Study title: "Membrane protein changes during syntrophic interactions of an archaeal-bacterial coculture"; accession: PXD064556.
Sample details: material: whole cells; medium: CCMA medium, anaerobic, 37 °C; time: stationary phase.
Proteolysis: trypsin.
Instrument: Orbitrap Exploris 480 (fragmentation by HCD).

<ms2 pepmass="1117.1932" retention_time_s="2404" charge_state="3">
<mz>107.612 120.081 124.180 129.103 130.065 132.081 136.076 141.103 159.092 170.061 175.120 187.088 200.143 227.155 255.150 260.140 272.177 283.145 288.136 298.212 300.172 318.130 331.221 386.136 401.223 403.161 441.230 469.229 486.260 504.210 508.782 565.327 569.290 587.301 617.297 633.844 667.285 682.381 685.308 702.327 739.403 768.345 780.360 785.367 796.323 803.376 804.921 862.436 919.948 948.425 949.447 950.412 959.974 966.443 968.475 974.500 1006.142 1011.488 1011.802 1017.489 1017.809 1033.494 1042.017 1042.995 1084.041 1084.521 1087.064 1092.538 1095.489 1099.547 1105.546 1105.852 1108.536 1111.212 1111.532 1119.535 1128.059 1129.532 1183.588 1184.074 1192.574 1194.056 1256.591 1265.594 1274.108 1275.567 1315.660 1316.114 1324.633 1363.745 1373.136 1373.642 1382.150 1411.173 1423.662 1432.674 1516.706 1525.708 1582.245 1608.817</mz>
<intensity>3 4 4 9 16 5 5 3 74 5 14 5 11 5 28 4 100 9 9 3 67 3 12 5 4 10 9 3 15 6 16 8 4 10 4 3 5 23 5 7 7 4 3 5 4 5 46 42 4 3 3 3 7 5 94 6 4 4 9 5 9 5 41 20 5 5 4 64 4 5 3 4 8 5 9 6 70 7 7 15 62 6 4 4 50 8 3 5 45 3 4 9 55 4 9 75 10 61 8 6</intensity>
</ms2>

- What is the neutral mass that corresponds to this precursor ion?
  3348.558 Da. Working: subtract the proton mass 1.00728 from the m/z, then multiply by 3.

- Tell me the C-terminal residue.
  Arginine, i.e. R.

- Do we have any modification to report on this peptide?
  No, none to report.

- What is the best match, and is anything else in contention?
  WLWTDTYEATFPDDMNPHLSQEVLERR
Conf.: almost certain, 99%

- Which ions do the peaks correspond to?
  - 120.081: imm(F)
- 136.076: imm(Y)
- 159.092: imm(W)
- 175.120: y1
- 260.140: int. WT-28
- 272.177: a2
- 288.136: int. WT
- 300.172: b2
- 318.130: int. TDT
- 331.221: y2
- 401.223: int. LWT
- 403.161: int. WTD
- 486.260: b3
- 504.210: int. WTDT
- 508.782: y8^2
- 565.327: y9^2
- 569.290: b4-18
- 587.301: b4
- 633.844: y10^2
- 682.381: y11^2
- 702.327: b5
- 739.403: y12^2
- 785.367: b6-18
- 803.376: b6
- 804.921: y13^2
- 862.436: y14^2
- 919.948: y15^2
- 948.425: b7-18
- 959.974: y16-17^2
- 966.443: b7
- 968.475: y16^2
- 1033.494: y17-17^2
- 1042.017: y17^2
- 1092.538: y18^2
- 1095.489: b8
- 1111.532: precursor-17^3
- 1119.535: y19-17^2
- 1128.059: y19^2
- 1184.074: y20-17^2
- 1192.574: y20^2
- 1265.594: y21-17^2
- 1274.108: y21^2
- 1316.114: y22-17^2
- 1324.633: y22^2
- 1363.745: y11
- 1373.136: y23-18^2
- 1373.642: y23-17^2
- 1382.150: y23^2
- 1423.662: y24-18^2
- 1432.674: y24^2
- 1516.706: y25-18^2
- 1525.708: y25^2
- 1582.245: y26^2
- 1608.817: y13